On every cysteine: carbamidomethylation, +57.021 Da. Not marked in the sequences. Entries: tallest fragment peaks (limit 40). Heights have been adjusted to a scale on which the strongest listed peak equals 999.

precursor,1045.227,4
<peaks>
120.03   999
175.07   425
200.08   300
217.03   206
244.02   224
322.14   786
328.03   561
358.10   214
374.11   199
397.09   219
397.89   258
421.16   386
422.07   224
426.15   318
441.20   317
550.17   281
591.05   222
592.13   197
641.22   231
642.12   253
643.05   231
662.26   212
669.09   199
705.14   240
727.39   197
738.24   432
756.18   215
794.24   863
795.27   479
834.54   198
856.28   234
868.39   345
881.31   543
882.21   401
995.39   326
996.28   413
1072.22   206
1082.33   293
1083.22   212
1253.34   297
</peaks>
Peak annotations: 120.03 is immonium F; 175.07 is y1; 200.08 is b2; 322.14 is y2; 328.03 is b3; 397.89 is y6^2; 421.16 is y3; 441.20 is b4; 550.17 is y4; 642.12 is b6; 727.39 is a7 or y13-H2O^2; 738.24 is b7-NH3; 794.24 is y6; 795.27 is y6 iso1; 868.39 is b8; 881.31 is y7; 995.39 is y8; 1072.22 is b22^2; 1082.33 is y9; 1083.22 is y9 iso1; 1253.34 is y11
Best candidate: AQQLNSLLDQQEGFGGGGGGNNSTFDNFAGNSNSPFEVFR 0.90
Elemental formula: C179H261N53O64 | Monoisotopic mass: 4176.8798 Da | Intensity explained: 66% | Cleavages seen: 15 of 39 | Observed mass: 4176.879 Da

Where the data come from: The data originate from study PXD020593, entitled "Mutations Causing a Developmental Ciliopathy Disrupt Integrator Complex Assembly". The study covers Drosophila melanogaster and Homo sapiens. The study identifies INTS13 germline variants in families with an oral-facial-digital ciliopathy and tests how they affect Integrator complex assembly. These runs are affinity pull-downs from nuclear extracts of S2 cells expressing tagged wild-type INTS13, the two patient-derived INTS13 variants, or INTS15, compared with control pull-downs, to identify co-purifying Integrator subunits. The protein sample was treated with trypsin for digestion. Instrument: Orbitrap Fusion. Fragment tolerance: 0.5 m/z.